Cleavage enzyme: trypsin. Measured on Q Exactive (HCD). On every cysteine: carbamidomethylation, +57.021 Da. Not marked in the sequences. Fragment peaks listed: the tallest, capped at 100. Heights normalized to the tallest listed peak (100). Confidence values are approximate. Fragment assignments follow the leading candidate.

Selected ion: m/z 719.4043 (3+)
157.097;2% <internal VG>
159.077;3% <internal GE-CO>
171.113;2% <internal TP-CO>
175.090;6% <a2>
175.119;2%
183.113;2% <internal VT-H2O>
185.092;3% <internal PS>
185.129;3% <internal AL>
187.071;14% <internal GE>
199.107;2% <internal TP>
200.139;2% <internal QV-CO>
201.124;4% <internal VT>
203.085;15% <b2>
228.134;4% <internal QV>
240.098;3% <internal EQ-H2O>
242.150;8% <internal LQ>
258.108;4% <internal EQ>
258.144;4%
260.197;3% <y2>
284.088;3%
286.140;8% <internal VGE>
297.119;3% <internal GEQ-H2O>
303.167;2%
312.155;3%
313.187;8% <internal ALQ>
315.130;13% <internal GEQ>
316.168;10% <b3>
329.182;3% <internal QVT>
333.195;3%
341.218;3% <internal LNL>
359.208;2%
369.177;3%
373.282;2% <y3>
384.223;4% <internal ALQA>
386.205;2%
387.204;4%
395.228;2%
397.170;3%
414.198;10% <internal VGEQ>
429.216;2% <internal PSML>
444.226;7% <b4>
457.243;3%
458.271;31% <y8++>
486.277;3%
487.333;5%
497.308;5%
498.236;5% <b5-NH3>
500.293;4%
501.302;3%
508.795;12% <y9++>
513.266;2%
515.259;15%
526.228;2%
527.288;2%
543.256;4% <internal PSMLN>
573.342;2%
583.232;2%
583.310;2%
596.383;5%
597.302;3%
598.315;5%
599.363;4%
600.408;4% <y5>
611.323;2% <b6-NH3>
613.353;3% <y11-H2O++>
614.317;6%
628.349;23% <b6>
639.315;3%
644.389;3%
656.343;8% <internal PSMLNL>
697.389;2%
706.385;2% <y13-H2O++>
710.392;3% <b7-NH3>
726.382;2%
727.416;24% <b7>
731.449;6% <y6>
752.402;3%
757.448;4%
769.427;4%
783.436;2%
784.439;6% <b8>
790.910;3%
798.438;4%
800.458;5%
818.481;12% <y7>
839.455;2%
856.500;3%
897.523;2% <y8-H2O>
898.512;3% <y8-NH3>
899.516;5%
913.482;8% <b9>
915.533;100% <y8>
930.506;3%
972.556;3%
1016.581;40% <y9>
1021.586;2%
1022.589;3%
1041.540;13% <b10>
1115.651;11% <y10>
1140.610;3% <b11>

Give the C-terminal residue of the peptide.
Lysine, written K.

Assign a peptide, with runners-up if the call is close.
MALQALVGEQVTPSMLNLLK, strong, 90%

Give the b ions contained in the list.
b2, b3, b4, b6, b7, b8, b9, b10 and b11.

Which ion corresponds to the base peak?
m/z 915.533 represents y8, namely the last 8 residues (PSMLNLLK), charge 1+.